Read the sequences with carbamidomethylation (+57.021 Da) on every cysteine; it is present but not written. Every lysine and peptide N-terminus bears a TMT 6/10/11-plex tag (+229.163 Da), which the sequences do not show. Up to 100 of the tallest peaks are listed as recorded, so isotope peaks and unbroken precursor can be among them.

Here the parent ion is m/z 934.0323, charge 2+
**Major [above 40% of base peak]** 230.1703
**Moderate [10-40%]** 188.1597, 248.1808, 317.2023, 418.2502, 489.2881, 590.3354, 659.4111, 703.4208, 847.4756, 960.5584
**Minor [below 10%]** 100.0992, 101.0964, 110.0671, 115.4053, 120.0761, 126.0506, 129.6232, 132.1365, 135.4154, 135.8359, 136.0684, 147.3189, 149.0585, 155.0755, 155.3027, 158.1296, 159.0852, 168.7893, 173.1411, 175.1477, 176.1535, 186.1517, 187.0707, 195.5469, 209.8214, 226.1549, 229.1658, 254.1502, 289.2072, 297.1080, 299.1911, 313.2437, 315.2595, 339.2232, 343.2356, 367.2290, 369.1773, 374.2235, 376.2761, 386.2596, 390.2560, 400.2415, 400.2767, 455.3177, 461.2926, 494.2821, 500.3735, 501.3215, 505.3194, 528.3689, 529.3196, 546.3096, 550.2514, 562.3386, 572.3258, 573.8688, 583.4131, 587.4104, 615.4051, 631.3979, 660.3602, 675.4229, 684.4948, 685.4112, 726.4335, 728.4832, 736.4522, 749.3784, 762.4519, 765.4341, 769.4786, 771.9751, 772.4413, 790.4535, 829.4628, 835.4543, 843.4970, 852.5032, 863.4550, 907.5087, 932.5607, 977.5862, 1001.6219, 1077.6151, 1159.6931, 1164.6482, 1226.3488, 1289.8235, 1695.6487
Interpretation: STATISGLKPGVDY (99%)
Modifications: only the fixed ones
Chemical formula: C78[13C]8H141N17[15N]2O26
Taxon: Homo sapiens
Specificity: one end was not made by the enzyme
Residues the ladder does not order: P10-G11
Peaks accounted for: 230.1703 whole tag | 254.1502 int(PGV) | 289.2072 a1 | 297.1080 y2 | 317.2023 b1 | 369.1773 int(PGVD) | 390.2560 a2 | 400.2415 b2-H2O | 418.2502 b2 | 461.2926 a3 | 489.2881 b3 | 528.3689 int(GLK) | 550.2514 y5 | 562.3386 a4 | 572.3258 b4-H2O | 590.3354 b4 | 615.4051 int(SGLK) | 659.4111 b9 2+ | 675.4229 a5 | 685.4112 b5-H2O | 703.4208 b5 | 736.4522 b11 2+ | 762.4519 a6 | 772.4413 b6-H2O | 790.4535 b6 | 829.4628 b7-H2O | 843.4970 b13 2+ | 847.4756 b7 | 907.5087 y6 | 932.5607 a8 | 960.5584 b8 | 1077.6151 y8 | 1164.6482 y9

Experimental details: The sample originates from Homo sapiens. The study measures time-resolved protein secretion of the hepatocyte cell lines HepG2 and HepaRG after acute-phase stimulation with IL1b or IL6, using short serum-free collection windows over several days. It also tests ADAM and matrix metalloprotease inhibitors, such as TAPI-0, for their effect on cell surface shedding. Samples were multiplexed with TMT labels. Sample conditions: material: secretome (cell culture supernatant). Digestion: trypsin. MS instrument: Q Exactive.